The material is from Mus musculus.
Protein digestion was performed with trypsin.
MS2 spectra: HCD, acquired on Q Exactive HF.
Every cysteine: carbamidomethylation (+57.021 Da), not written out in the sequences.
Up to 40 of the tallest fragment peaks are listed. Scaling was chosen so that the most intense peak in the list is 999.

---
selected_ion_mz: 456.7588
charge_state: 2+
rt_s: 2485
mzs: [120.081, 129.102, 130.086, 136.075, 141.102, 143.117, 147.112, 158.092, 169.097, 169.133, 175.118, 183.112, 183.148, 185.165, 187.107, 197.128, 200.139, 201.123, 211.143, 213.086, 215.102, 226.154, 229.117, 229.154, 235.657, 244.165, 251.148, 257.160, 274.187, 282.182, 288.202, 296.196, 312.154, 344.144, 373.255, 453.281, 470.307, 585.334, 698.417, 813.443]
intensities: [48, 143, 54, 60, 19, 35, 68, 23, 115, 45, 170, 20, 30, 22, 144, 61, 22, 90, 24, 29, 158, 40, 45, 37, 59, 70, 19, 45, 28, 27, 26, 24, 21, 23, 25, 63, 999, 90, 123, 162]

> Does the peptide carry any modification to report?
No reportable modification.

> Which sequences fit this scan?
VDLDPVVR
Confidence: confident, 99%

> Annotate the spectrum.
158.092 (y1-NH3+) | 169.133 (int(PV-CO)) | 175.118 (y1+) | 187.107 (a2+) | 197.128 (int(PV)) | 201.123 (int(DL-CO)) | 213.086 (int(DP)) | 215.102 (b2+) | 229.117 (int(DL)) | 235.657 (y4++) | 257.160 (y2-NH3+) | 274.187 (y2+) | 296.196 (int(PVV)) | 312.154 (int(DPV)) | 344.144 (int(DLD)) | 373.255 (y3+) | 453.281 (y4-NH3+) | 470.307 (y4+) | 585.334 (y5+) | 698.417 (y6+) | 813.443 (y7+)

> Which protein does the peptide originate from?
Coiled-coil domain containing 71 like (Ccdc71l, E9Q4T4), residues 202 to 209.

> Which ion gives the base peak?
m/z 470.307 represents y4+, namely the last 4 residues (PVVR), charge 1+.

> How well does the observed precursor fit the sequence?
The calculated m/z equals 456.7611; accordingly, the error equals -5.0 ppm.

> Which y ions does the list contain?
y1, y2, y3, y4, y5, y6 and y7.